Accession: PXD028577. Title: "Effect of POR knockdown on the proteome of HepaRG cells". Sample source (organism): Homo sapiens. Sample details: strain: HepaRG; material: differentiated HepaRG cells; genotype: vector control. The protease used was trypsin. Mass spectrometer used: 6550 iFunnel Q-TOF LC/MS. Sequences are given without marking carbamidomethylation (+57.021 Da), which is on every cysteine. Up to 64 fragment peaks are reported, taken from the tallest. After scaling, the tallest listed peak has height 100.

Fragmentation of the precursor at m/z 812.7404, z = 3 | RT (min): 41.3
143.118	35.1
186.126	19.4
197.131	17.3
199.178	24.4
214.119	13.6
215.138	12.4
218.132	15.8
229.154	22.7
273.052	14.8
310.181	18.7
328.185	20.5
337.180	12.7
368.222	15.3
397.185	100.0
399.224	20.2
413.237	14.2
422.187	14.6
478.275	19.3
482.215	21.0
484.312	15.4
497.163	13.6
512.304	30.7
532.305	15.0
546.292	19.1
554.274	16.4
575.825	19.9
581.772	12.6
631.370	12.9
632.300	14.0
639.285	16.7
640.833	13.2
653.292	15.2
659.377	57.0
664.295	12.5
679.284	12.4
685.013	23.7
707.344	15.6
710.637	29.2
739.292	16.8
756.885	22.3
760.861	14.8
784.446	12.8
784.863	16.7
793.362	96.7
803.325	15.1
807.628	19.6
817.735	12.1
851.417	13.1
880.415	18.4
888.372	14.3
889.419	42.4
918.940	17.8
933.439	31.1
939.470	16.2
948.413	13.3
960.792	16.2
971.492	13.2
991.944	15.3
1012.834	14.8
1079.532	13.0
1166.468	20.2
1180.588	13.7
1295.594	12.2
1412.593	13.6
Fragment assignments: [(328.19, "b3"), (397.19, "y8++"), (399.22, "b4"), (413.24, "int(LDAL)"), (484.31, "a5"), (512.30, "b5"), (581.77, "y12-NH3++"), (639.29, "y6"), (659.38, "b6"), (679.28, "y7-NH3"), (793.36, "y8"), (880.42, "y18-H2O++"), (889.42, "y18++")]
Potential peptides: {"VLDALFPCVQGGTTAIPGAFGCGK": "90%"}
Mods: only the fixed ones
Precursor mass error: +0.7 ppm
Matched intensity: 35%
Backbone bonds with an ion: 6 of 23
Protein match: V-type proton ATPase catalytic subunit A (ATP6V1A, P38606)
Residues: 233-256
Species: Homo sapiens
Precursor neutral mass: 2435.199 Da